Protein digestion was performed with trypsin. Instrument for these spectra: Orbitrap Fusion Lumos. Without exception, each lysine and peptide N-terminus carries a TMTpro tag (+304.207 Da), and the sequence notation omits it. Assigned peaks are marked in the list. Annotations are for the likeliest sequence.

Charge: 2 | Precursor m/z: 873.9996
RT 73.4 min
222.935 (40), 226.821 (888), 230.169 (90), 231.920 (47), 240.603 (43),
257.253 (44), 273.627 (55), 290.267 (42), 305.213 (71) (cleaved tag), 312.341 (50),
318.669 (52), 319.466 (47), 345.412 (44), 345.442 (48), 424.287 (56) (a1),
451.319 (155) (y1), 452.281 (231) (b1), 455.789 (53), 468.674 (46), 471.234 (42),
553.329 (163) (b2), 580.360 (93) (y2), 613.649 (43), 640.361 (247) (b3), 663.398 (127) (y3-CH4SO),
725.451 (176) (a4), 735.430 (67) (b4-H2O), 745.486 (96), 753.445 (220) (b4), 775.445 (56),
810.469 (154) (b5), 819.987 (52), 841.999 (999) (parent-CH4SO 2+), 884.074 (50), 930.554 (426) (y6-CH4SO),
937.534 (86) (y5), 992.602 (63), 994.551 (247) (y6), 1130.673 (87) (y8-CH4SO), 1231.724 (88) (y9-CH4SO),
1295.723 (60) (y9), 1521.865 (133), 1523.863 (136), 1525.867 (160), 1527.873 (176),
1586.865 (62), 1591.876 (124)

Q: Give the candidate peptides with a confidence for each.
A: FTSIGPLM(ox)EK - 0.99

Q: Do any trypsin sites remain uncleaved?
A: No.

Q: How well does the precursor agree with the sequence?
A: Computed m/z 874.0014, giving -2.1 ppm error.